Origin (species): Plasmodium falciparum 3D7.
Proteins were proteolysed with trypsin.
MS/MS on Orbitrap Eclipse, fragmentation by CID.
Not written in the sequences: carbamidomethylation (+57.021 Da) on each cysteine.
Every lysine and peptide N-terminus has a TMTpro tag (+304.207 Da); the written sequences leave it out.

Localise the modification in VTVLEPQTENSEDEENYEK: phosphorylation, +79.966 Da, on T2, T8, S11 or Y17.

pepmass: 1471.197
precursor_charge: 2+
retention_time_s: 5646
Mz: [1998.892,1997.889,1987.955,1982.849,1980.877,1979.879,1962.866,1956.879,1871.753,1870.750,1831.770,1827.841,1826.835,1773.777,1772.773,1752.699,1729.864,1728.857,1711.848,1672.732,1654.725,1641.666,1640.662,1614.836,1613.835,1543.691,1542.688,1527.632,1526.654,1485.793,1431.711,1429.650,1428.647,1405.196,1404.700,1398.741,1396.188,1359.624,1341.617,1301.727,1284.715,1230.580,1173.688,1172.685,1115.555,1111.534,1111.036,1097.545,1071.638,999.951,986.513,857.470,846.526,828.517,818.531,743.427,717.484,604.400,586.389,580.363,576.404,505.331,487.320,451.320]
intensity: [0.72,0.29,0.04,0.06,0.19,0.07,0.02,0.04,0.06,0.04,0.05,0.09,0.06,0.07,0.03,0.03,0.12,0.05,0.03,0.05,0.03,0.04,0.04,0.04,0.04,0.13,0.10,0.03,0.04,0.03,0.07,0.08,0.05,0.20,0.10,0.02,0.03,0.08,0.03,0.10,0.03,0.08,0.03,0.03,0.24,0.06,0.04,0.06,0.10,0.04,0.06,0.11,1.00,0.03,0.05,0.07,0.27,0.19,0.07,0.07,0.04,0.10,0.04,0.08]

The ion evidence from b_8 at 1172.685, b_9 at 1301.727 and y_10 at 1640.662 matches a modified S11 and not a modification on T8. When tested against y_4 at 857.470, y_6 at 1115.555 and y_7 at 1230.580, the placement at S11 holds and the placement at Y17 does not. On the basis of b_3 at 604.400, b_4 at 717.484 and b_5 at 846.526, the site that fits is S11, not T2. The residue carrying it is S11: VTVLEPQTENS[Phospho]EDEENYEK.

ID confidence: 0.99
Fragment assignments:
y_1 451.320
y_2 580.363
y_3 743.427
y_4 857.470
y_5 986.513
y_6 1115.555
y_7 1230.580
y_8 1359.624
y_10 1640.662
y_12 1870.750
b_2 505.331
b_3 604.400
b_4 717.484
b_5 846.526
b_7 1071.638
b_8 1172.685
b_9 1301.727
b_13 1826.835
y_6-18 1097.545
y_8-18 1341.617
y_9-98 1428.647
y_10-98 1542.688
y_12-98 1772.773
y_14-98 1997.889
b_2-18 487.320
b_3-18 586.389
b_5-18 828.517
b_10-17 1398.741
b_12-98 1613.835
b_13-98 1728.857
a_3 576.404
a_5 818.531
b_8+i 1173.688
y_9-98+i 1429.650
y_10-98+i 1543.691
b_12-98+i 1614.836
y_10+i 1641.666
b_13+i 1827.841
y_12+i 1871.753